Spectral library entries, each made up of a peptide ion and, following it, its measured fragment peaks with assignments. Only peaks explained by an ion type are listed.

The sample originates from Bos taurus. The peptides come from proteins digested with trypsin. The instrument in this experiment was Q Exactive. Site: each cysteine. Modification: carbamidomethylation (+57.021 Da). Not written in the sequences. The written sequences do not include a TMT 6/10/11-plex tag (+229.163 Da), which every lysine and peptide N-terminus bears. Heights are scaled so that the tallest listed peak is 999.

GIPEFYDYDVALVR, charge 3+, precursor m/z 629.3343
102.055	15	Imm-E
112.087	16	Imm-R-17
120.081	727	Imm-F
136.076	999	Imm-Y
157.134	15	internal AL-28
158.092	36	y(1)-17
171.113	21	internal VA
175.119	189	y(1)
185.128	23	internal AL
185.164	20	internal LV-28
187.107	22	internal DV-28
199.108	28	internal PE-28
213.159	19	internal LV
215.102	29	internal DV
227.102	54	internal PE
230.170	129	intact tag
251.102	119	internal YD-28
257.160	53	y(2)-17
259.196	17	a(1)
274.187	44	y(2)
279.097	117	internal YD
283.144	54	internal FY-28
284.196	24	internal VAL
286.139	46	internal DVA
287.191	137	b(1)
311.139	14	internal FY
370.243	23	y(3)-17
372.280	165	a(2)
374.171	17	internal PEF
378.167	16	internal YDV
387.271	56	y(3)
394.124	48	internal DYD
399.222	14	internal DVAL
400.275	402	b(2)
426.166	23	internal FYD
458.308	140	y(4)
497.330	14	b(3)
557.377	193	y(5)
598.375	82	a(4)
626.370	416	b(4)
652.256	14	internal PEFYD
672.403	152	y(6)
745.444	87	a(5)
773.438	167	b(5)
835.466	125	y(7)
936.507	18	b(6)
950.492	138	y(8)
1051.528	60	b(7)
1113.558	47	y(9)
Estimated probability: 0.99

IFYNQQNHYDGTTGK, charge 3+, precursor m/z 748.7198
101.071	79	Imm-Q
110.072	999	Imm-H
120.081	52	Imm-F
136.076	222	Imm-Y
224.114	58	internal NH-28
230.170	726	intact tag
243.109	43	internal NQ
252.109	52	internal NH
273.135	46	internal HY-28
301.130	40	internal HY
315.259	110	a(1)
343.254	163	b(1)
376.276	207	y(1)
433.297	138	y(2)
490.322	214	b(2)
534.345	136	y(3)
554.286	52	y(8)^2+
625.393	30	a(3)
635.393	51	y(4)
637.827	83	b(8)^2+
653.387	123	b(3)
692.414	253	y(5)
742.716	32	precursor-18^3+
743.044	103	precursor-17^3+
767.429	126	b(4)
776.872	42	b(10)^2+
789.428	27	y(6)-18
807.441	257	y(6)
895.490	109	b(5)
970.503	206	y(7)
1023.546	90	b(6)
1107.566	31	y(8)
1120.565	30	b(7)-17
1137.589	133	b(7)
Estimated probability: 0.99

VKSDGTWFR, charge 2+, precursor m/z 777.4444
112.087	82	Imm-R-17
120.081	102	Imm-F
158.092	112	y(1)-17
159.092	130	Imm-W
175.119	571	y(1)
230.170	999	intact tag
301.243	92	a(1)
305.160	61	y(4)^2+
322.189	40	y(2)
329.239	89	b(1)
444.781	110	b(4)^2+
523.818	77	b(6)^2+
616.858	34	b(7)^2+
666.336	529	y(5)
686.499	37	b(2)
690.386	54	b(8)^2+
768.447	93	precursor-18^2+
768.935	222	precursor-17^2+
868.402	45	y(7)
888.557	287	b(4)
1046.627	37	b(6)
1225.654	42	y(8)
Estimated probability: 0.99

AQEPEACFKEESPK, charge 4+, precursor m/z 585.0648
102.055	175	Imm-E
120.081	287	Imm-F
133.043	216	Imm-C(cam)
199.107	100	internal EP-28
227.102	220	internal EP
230.170	999	intact tag
237.168	178	y(2)^2+
272.171	59	y(3)-17^2+
273.213	60	a(1)
298.140	43	internal PEA
301.207	181	b(1)
376.275	347	y(1)
401.271	57	a(2)
429.265	313	b(2)
473.329	470	y(2)
487.309	55	internal KE
505.331	85	internal FK
530.313	160	a(3)
558.308	830	b(3)
560.363	182	y(3)
588.356	169	y(6)^2+
634.374	43	internal FKE
661.889	191	y(7)^2+
689.407	63	y(4)
741.904	195	y(8)^2+
756.409	77	a(5)
777.423	171	y(9)^2+
784.404	250	b(5)
818.446	67	y(5)
841.946	40	y(10)^2+
855.442	112	b(6)
Estimated probability: 0.99

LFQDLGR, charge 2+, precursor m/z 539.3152
101.071	64	Imm-Q
112.087	139	Imm-R-17
120.081	293	Imm-F
158.092	286	y(1)-17
175.119	532	y(1)
215.114	186	y(2)-17
230.170	999	intact tag
232.140	71	y(2)
244.093	52	internal QD
276.134	51	internal FQ
315.259	166	a(1)
328.197	66	y(3)-17
343.254	298	b(1)
345.224	833	y(3)
391.160	92	internal FQD
460.255	38	y(4)
490.321	172	b(2)
590.382	41	a(3)
618.381	103	b(3)
716.378	34	b(4)-17
733.408	615	b(4)
735.378	134	y(6)
846.492	48	b(5)
Estimated probability: 0.99

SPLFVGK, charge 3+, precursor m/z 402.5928
120.081	999	Imm-F
157.097	10	internal VG
183.149	13	internal PL-28
211.144	12	internal PL
230.170	240	intact tag
289.207	60	a(1)
317.202	345	b(1)
376.275	99	y(1)
414.254	32	b(2)
433.297	824	y(2)
499.344	209	a(3)
527.338	524	b(3)
532.365	186	y(3)
646.411	122	a(4)
674.406	207	b(4)
679.433	34	y(4)
Estimated probability: 0.99